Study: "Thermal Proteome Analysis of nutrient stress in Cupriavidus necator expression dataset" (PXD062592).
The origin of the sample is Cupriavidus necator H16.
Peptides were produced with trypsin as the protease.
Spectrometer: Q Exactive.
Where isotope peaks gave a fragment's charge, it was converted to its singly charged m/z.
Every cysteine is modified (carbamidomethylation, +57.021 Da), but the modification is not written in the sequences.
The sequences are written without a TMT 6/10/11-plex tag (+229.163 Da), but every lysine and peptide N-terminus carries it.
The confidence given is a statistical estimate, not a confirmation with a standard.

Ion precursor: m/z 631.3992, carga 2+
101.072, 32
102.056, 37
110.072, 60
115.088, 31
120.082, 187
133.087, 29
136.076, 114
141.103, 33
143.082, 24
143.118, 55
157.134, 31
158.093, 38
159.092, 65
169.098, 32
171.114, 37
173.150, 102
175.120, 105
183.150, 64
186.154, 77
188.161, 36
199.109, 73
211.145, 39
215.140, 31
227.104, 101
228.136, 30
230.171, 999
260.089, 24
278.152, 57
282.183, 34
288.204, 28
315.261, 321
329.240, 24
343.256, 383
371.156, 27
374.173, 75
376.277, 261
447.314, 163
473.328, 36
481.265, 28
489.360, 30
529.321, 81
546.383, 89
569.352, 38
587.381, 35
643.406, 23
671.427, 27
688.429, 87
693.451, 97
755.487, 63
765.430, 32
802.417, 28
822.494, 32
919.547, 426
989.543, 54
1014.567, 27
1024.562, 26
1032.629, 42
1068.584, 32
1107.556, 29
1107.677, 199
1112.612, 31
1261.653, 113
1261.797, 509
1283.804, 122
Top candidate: LPEFVAK (prob. 0.99)
Modified residues: only the fixed ones
Theoretical neutral mass: 1260.7848 Da
Precursor mass error: -0.7 ppm
Explained intensity: 58%
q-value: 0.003
Protein match: Arginine/lysine/ornithine decarboxylase (ldcC, Q0K7L5)
Position in protein: 615-621
Order taken from the database: none
Identified fragments: y1 (376.277), y2 (447.314), y3 (546.383), y4 (693.451), y5 (822.494), y6 (919.547), b1 (343.256), b3 (569.352), a1 (315.261), parent (1261.797), internal PEF (374.173), E immonium (102.056), F immonium (120.082), cleaved tag (230.171)